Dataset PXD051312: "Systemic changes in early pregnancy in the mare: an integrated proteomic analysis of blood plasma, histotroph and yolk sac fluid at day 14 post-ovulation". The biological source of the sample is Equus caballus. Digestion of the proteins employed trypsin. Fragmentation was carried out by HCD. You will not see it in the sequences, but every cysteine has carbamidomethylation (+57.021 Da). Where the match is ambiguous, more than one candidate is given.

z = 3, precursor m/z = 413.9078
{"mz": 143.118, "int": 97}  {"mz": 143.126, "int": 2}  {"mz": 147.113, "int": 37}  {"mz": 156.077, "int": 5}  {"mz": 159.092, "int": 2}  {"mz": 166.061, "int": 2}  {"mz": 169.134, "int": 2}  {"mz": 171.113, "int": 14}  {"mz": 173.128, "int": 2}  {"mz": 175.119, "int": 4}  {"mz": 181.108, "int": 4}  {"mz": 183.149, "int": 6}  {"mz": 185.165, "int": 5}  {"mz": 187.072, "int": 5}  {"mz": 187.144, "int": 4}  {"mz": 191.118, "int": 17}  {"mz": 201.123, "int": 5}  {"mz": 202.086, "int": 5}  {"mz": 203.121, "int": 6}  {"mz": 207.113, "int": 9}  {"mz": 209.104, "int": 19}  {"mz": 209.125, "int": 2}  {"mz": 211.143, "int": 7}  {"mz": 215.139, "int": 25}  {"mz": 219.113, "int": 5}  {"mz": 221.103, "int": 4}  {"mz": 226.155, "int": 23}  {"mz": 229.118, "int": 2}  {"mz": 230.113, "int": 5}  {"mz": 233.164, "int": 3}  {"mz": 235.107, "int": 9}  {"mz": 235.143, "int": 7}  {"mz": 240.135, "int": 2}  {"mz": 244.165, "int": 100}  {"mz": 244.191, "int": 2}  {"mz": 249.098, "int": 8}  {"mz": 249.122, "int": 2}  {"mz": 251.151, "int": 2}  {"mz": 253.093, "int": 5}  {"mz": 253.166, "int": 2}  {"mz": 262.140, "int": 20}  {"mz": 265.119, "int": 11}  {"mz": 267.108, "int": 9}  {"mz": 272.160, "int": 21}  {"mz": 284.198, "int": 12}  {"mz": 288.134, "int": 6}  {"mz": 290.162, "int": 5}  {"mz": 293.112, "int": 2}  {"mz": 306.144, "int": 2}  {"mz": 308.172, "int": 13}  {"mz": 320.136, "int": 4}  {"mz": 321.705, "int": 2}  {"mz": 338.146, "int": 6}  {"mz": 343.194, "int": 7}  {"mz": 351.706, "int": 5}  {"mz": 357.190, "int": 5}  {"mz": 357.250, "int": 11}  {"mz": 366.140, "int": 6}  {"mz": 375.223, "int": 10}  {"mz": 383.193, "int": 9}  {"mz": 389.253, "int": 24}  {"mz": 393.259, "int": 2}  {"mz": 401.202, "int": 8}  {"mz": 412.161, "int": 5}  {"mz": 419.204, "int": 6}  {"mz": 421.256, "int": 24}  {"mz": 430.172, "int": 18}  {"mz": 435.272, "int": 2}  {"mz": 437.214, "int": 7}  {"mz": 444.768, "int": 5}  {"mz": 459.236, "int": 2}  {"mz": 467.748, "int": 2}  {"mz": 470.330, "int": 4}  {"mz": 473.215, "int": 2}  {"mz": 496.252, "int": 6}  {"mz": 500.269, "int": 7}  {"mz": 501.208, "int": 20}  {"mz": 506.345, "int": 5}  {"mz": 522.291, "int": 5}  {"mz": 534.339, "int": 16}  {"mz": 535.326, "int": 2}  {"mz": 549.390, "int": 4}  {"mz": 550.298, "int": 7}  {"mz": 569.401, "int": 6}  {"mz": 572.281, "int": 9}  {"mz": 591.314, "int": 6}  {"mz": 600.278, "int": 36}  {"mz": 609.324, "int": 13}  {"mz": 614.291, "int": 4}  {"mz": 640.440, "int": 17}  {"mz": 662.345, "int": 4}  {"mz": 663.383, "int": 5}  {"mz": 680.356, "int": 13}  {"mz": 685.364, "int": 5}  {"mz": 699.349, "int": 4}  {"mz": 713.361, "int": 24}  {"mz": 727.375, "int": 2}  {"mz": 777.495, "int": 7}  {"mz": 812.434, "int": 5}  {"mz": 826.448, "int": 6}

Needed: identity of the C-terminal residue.
K = lysine.

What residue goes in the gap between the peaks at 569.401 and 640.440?
Measured gap 71.039 versus residue mass 71.037: a match to alanine (A).

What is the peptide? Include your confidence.
AVYEHAVILPK
Match confidence: 99%

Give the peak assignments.
147.11 (y1); 244.17 (y2); 357.25 (y3); 470.33 (y4); 569.40 (y5); 640.44 (y6); 777.50 (y7); 389.25 (y7 2+); 171.11 (b2); 600.28 (b5); 226.16 (y2-H2O); 444.77 (y8-H2O 2+); 143.12 (a2); 572.28 (a5); 284.20 (int. AVI); 308.17 (int. HAV); 320.14 (int. EHA-H2O); 338.15 (int. EHA); 412.16 (int. YEH-H2O); 421.26 (int. HAVI); 430.17 (int. YEH); 437.21 (int. EHAV); 501.21 (int. YEHA)

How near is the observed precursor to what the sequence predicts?
Referenced to the computed m/z of 413.9080, the error is -0.6 ppm.

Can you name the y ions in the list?
y1, y2, y3, y4, y5, y6 and y7.

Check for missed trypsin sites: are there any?
Count: 0.

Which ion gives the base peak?
You are looking at y2 at m/z 244.165, which corresponds to the last 2 residues (PK), charge 1+.